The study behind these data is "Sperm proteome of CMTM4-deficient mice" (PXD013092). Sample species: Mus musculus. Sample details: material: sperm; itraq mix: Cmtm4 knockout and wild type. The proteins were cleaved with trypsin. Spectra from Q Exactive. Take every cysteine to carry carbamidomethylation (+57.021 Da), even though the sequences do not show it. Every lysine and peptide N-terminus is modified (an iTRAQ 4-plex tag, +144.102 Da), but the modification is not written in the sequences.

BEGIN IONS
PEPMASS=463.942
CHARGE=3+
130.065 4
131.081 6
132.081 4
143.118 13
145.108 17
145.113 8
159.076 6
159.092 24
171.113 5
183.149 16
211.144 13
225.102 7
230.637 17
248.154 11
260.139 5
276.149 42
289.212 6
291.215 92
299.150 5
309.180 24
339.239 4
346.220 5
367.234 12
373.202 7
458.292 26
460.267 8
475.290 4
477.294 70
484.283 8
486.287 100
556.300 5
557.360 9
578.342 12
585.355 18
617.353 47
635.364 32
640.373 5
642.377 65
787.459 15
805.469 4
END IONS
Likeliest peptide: MPLVGLGTWK
How sure: tentative
Other contenders: MPIVGLGTWK, tentative
These differ only by I and L, which have the same mass.
Neutral mass: 1388.804 Da
Fragment annotation (top candidate): 291.215 is y1 | 477.294 is y2 | 578.342 is y3 | 635.364 is y4 | 805.469 is y6 | 276.149 is b1 | 373.202 is b2 | 486.287 is b3 | 585.355 is b4 | 642.377 is b5 | 460.267 is y2-NH3 | 230.637 is y2-NH3(2+) | 617.353 is y4-H2O | 309.180 is y4-H2O(2+) | 787.459 is y6-H2O | 248.154 is a1 | 458.292 is a3 | 557.360 is a4 | 131.081 is GT-CO internal | 143.118 is GL-CO internal | 159.076 is GT internal | 171.113 is GL internal | 183.149 is PL-CO internal | 211.144 is PL internal | 367.234 is PLVG internal | 159.092 is Imm-W | 145.108 is cleaved tag